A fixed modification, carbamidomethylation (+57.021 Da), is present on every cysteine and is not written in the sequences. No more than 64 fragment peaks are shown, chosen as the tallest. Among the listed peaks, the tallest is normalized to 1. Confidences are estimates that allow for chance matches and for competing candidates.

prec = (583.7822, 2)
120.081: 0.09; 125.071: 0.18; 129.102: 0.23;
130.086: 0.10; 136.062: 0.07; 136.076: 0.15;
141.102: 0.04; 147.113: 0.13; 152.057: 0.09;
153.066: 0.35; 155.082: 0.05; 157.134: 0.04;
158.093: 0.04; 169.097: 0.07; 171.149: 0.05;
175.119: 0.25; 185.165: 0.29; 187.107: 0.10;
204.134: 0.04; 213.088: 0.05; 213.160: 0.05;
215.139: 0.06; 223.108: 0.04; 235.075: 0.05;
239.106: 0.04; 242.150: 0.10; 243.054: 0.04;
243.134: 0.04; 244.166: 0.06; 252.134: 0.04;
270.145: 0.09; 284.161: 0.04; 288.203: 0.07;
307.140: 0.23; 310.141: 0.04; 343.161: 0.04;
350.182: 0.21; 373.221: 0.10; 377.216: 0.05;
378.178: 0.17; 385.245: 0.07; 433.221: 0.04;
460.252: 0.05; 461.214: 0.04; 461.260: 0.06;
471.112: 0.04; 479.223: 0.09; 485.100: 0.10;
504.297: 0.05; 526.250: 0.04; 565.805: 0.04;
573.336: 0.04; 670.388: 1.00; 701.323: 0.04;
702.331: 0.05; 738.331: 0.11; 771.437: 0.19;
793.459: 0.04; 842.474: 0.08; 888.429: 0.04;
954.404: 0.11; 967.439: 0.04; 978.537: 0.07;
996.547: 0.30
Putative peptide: LVDTPDYSEK
Est. probability: 0.60
Also possible: something else (0.40)
Fragment matches: y(1)-18 (129.102) | y(1)-17 (130.086) | Y immonium (136.076) | y(1) (147.113) | a(2) (185.165) | b(2) (213.160) | y(4) (526.250) | y(6) (738.331) | y(8) (954.404)

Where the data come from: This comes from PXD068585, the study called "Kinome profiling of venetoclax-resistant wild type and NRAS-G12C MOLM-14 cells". This one is from Homo sapiens. Sample details: strain: MOLM-14; material: cells; genotype: NRAS G12C; extract: multiplexed kinase inhibitor bead enrichment. Enzymatic digestion was performed using trypsin. Instrument: Q Exactive HF; fragmentation: HCD.